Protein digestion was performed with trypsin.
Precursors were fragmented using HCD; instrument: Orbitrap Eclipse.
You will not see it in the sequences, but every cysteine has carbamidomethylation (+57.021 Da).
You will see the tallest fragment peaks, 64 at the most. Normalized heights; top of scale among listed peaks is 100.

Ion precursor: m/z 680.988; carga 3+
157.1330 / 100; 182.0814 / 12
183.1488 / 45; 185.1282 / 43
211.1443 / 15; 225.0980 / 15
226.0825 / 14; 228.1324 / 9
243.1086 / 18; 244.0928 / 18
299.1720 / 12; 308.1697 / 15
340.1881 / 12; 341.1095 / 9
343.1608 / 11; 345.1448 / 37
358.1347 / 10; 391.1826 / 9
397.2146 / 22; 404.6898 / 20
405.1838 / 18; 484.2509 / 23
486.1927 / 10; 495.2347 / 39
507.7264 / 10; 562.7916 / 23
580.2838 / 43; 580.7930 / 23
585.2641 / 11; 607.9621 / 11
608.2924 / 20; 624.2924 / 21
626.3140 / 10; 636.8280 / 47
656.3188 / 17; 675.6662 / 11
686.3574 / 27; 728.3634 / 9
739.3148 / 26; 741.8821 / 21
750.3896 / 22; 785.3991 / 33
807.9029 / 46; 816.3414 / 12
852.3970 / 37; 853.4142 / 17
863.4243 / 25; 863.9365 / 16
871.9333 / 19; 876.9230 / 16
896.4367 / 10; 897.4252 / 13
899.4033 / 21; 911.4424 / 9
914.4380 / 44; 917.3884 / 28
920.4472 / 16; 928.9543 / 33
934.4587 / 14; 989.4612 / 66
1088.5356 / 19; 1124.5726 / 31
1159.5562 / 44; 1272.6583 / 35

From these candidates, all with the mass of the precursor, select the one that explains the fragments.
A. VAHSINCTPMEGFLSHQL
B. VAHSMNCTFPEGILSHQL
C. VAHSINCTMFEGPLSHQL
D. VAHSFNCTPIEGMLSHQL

Choice D (VAHSFNCTPIEGMLSHQL). Series b and y, matched ions: 4 for A, 4 for B, 5 for C and 13 for D.

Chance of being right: 99%
Ions assigned: {"397.21": "y3 +HQL", "484.25": "y4 +S", "299.17": "y5++ +L", "728.36": "y6 +M", "785.40": "y7 +G", "914.44": "y8 +E", "1124.57": "y10 +PI", "562.79": "y10++", "624.29": "y16+++", "308.17": "b3 +VAH", "656.32": "b6 +SFN", "816.34": "b7 +C", "917.39": "b8 +T", "507.73": "b9++ +P", "896.44": "y8-H2O", "897.43": "y8-NH3", "340.19": "int. PIE"}